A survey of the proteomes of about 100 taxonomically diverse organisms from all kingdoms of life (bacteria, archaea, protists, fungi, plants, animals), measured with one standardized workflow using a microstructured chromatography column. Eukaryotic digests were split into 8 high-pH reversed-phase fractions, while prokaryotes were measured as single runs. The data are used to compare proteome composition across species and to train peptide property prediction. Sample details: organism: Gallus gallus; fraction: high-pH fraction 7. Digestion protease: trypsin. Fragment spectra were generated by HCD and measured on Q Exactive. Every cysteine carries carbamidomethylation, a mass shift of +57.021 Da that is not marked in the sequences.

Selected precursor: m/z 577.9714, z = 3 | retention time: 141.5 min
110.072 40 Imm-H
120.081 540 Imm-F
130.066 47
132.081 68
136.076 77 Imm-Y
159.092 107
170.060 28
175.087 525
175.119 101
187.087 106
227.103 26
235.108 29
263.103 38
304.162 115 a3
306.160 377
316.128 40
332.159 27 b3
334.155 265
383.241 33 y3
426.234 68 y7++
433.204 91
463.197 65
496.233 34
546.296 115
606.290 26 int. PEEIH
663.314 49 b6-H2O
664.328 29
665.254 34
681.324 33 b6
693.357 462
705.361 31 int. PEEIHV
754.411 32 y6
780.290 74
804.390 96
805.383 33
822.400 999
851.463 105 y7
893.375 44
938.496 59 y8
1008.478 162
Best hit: PSFVSYISPEEIHVK (confidence 75%)